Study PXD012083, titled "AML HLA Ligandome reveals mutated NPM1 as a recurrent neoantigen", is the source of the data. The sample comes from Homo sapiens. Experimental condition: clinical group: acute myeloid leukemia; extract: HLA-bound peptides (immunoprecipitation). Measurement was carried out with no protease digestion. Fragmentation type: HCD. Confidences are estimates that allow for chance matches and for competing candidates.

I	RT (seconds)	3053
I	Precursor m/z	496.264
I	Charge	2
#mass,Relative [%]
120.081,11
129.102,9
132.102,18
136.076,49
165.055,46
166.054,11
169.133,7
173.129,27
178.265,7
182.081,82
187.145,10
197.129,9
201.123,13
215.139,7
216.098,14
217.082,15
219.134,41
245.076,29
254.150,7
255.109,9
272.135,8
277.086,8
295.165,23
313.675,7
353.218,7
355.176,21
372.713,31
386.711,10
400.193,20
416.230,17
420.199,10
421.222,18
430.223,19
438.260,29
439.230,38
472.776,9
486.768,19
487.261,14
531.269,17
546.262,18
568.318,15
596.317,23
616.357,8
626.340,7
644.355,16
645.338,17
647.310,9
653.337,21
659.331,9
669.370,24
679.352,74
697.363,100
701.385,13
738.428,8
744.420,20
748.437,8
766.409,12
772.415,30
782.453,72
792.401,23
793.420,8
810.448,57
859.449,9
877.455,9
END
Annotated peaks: y1 +Y 182.081, y2 +L 295.165, y6 748.437, b3 +NER 400.193, b5 +PV 596.317, b6 +T 697.363, b7 +L 810.448, b6-H2O 679.352, b7-NH3 793.420, a2 216.098, a5 568.318, a6 669.370, a7 782.453, prec-H2O²⁺ 487.261, Imm-Y 136.076
Proposed peptides:
* NERPVTLY | 99%
Modified residues: none; Calculated mass: 990.5134 Da; Explained intensity: 43%; Bond coverage: 5 of 7; Taxon: Homo sapiens